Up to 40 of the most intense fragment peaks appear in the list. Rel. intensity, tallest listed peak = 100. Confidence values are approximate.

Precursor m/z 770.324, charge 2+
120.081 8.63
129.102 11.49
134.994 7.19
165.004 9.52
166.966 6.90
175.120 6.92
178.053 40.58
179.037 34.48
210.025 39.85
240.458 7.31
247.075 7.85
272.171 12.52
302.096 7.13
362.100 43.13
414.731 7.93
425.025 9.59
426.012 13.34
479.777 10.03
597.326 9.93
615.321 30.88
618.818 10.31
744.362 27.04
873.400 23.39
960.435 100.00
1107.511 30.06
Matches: {"MDDAFSEEGSAQPR": 0.99}
Modifications: none
Molecular formula: C62H94N18O26S
Theoretical neutral mass: 1538.6307 Da
Backbone bonds with an ion: 9 of 13
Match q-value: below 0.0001
Fragment annotation: immonium F (120.081); y1 (175.120); b2 (247.075); y2 (272.171); int(DDA) (302.096); b3 (362.100); y6 (615.321); y7 (744.362); y8 (873.400); y9 (960.435); y10 (1107.511)

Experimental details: The material is from Pseudomonas aeruginosa PAO1. Experimental condition: strain: PAO1; material: cell lysate; medium: iron-starvation medium. Digest: trypsin. For these measurements the instrument was Q Exactive.